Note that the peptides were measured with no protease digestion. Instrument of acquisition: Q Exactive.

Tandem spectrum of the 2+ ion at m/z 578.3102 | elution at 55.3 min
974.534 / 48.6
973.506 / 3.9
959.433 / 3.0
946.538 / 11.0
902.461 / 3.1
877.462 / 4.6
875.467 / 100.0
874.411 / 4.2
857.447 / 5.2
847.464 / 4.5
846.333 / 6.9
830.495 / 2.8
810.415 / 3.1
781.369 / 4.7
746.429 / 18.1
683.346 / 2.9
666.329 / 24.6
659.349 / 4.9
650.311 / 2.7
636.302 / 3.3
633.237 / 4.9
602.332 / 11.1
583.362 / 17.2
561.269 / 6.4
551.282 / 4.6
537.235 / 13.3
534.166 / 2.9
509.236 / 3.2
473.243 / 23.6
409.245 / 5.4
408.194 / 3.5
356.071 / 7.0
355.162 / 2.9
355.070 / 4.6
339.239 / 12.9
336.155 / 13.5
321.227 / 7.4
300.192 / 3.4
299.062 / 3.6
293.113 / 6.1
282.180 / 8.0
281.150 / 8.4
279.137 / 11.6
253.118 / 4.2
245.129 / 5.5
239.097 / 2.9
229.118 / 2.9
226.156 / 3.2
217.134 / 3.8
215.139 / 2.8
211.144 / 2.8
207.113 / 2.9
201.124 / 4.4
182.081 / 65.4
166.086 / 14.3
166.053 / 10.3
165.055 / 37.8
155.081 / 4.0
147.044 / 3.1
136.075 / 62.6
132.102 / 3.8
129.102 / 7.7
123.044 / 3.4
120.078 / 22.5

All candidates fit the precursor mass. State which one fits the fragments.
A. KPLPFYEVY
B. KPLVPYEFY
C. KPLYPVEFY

Candidate A, KPLPFYEVY.

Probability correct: 99%
Peak identities: {"y(1) +Y": 182.08, "y(2) +V": 281.15, "b(2) +KP": 226.16, "b(3) +L": 339.24, "b(5) +PF": 583.36, "b(6) +Y": 746.43, "b(7) +E": 875.47, "b(8) +V": 974.53, "b(3)-H2O": 321.23, "a(8)": 946.54, "int(EV-CO)": 201.12, "int(PL)": 211.14, "int(PF-CO)": 217.13, "int(EV)": 229.12, "int(PF)": 245.13, "int(YE)": 293.11, "int(PFY)": 408.19, "int(PFYE)": 537.24, "int(PFYEV)": 636.30, "imm(Y)": 136.08}